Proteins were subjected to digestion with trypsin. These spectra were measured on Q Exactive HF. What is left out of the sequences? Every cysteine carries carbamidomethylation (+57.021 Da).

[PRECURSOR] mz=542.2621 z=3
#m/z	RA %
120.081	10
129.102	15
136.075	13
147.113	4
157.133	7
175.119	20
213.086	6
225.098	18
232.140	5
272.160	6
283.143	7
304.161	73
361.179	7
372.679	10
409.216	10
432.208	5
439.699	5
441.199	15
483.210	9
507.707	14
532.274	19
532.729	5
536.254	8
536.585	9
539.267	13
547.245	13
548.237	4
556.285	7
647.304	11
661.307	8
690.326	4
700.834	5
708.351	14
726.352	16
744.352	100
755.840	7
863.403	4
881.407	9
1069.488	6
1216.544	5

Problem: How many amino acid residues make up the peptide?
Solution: Number of residues: 14.

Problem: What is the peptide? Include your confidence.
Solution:
  HSALFSTHPDLDER (99%)

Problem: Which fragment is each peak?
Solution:
120.081	Imm-F
175.119	y(1)
213.086	PD internal
225.098	b(2)
272.160	SAL internal
304.161	y(2)
372.679	y(6)^2
409.216	b(4)
432.208	b(8)-H2O^2
441.199	PDLD internal
532.274	y(4)
536.254	prec-H2O^3
536.585	prec-NH3^3
556.285	b(5)
647.304	y(5)
661.307	b(12)^2
700.834	y(12)^2
726.352	b(7)-H2O
744.352	y(6)
863.403	b(8)-H2O
881.407	y(7)
1069.488	y(9)
1216.544	y(10)